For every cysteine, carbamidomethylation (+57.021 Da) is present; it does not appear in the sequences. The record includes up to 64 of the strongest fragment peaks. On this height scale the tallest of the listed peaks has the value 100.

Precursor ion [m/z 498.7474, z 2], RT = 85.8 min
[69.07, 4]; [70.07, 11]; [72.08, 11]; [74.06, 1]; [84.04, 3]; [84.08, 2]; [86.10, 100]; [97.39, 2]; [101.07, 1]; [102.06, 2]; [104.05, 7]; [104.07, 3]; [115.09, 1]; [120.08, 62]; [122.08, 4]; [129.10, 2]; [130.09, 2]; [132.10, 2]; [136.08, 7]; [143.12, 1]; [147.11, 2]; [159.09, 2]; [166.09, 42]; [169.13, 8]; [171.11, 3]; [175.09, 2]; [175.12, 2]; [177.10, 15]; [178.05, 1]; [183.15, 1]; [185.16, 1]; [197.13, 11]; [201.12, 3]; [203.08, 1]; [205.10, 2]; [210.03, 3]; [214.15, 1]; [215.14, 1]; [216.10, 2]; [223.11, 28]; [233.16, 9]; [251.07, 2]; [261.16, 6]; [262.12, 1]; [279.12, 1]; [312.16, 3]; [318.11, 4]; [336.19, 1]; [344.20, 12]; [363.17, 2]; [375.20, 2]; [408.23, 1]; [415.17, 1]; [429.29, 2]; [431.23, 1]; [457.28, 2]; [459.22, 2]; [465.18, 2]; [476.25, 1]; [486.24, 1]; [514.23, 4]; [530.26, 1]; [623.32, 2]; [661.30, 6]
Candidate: MADPVFIGF (99%)
PTMs: none; Elemental formula: C48H69N9O12S; Monoisotopic mass: 995.4786 Da; Mass error: +1.6 ppm; Explained intensity: 79%; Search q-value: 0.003; Protein match: UDP-N-acetylglucosamine diphosphorylase (PLOB_00012769, A0ABN8R438); Protein's organism: Porites lobata; Measured neutral mass: 995.480 Da; Cleavage: one end was not made by the enzyme; Order not shown by the fragments: M1-A2
Fragment matches:
[69.07, 4] = ?; [70.07, 11] = P immonium; [72.08, 11] = V immonium; [74.06, 1] = ?; [84.04, 3] = ?; [84.08, 2] = ?; [86.10, 100] = L/I immonium; [97.39, 2] = ?; [101.07, 1] = ?; [102.06, 2] = ?; [104.05, 7] = M immonium; [104.07, 3] = ?; [115.09, 1] = ?; [120.08, 62] = F immonium; [122.08, 4] = ?; [129.10, 2] = ?; [130.09, 2] = ?; [132.10, 2] = ?; [136.08, 7] = ?; [143.12, 1] = int. IG-CO; [147.11, 2] = ?; [159.09, 2] = ?; [166.09, 42] = y1; [169.13, 8] = int. PV-CO; [171.11, 3] = int. IG; [175.09, 2] = a2; [175.12, 2] = ?; [177.10, 15] = ?; [178.05, 1] = ?; [183.15, 1] = ?; [185.16, 1] = ?; [197.13, 11] = int. PV; [201.12, 3] = ?; [203.08, 1] = b2; [205.10, 2] = y2-H2O; [210.03, 3] = ?; [214.15, 1] = ?; [215.14, 1] = ?; [216.10, 2] = ?; [223.11, 28] = y2; [233.16, 9] = int. FI-CO; [251.07, 2] = ?; [261.16, 6] = int. FI; [262.12, 1] = ?; [279.12, 1] = ?; [312.16, 3] = int. DPV; [318.11, 4] = b3; [336.19, 1] = y3; [344.20, 12] = int. PVF; [363.17, 2] = ?; [375.20, 2] = ?; [408.23, 1] = ?; [415.17, 1] = b4; [429.29, 2] = ?; [431.23, 1] = ?; [457.28, 2] = int. PVFI; [459.22, 2] = int. DPVF; [465.18, 2] = ?; [476.25, 1] = ?; [486.24, 1] = a5; [514.23, 4] = b5; [530.26, 1] = ?; [623.32, 2] = ?; [661.30, 6] = b6

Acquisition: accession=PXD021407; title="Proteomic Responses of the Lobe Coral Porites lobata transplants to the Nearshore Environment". The sample was sourced from Porites lobata. Reciprocal transplant experiment with lobe coral colonies from a polluted nearshore site and a less polluted offshore site, testing whether the populations are locally adapted. Fragments of three colonies per population were back- or cross-transplanted for 30 days (4 origin-by-site treatments) and the coral host proteome was compared. Sample conditions: material: coral fragment; extract: host S9 post-mitochondrial protein fraction, tryptic digest. Digestion: trypsin. Acquired on Q Exactive with HCD.